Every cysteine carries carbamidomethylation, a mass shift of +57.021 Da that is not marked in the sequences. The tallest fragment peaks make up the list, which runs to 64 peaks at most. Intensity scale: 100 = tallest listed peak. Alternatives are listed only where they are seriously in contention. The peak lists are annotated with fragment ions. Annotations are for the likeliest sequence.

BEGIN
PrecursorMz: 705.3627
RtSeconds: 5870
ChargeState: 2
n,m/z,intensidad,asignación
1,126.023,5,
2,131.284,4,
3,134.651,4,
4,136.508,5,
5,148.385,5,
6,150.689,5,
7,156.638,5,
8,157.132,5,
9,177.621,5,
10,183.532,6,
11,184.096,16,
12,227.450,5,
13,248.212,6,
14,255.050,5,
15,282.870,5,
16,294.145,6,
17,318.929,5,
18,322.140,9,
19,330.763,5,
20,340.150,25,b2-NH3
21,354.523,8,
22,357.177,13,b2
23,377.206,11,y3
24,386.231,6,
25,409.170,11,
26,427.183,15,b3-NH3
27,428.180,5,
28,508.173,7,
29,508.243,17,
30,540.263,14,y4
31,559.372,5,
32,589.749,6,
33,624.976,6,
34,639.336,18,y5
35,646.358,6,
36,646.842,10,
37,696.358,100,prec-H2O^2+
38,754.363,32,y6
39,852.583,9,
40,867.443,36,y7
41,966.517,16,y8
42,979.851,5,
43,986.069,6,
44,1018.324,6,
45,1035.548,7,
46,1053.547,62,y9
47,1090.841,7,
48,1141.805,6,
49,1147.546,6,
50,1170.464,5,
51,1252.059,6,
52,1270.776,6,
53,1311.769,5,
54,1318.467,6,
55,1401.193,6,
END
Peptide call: QK[+100.0160]SVIDVYTEK (99%)
Mods: succinylation on K2
Molecular formula: C62H100N14O23
Error: +1.6 ppm
Cleavages seen: 7 of 10
Protein: 2-oxoglutarate dehydrogenase, mitochondrial (KGD1, P20967)
Location: 528-538
Neutral mass: 1408.711 Da

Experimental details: Source species: Saccharomyces cerevisiae. Sample conditions: material: mitochondria (mitoplasts); genotype: wild type; extract: anti-succinyllysine enrichment. Proteins were proteolysed with trypsin. These are HCD spectra acquired on LTQ Orbitrap Elite.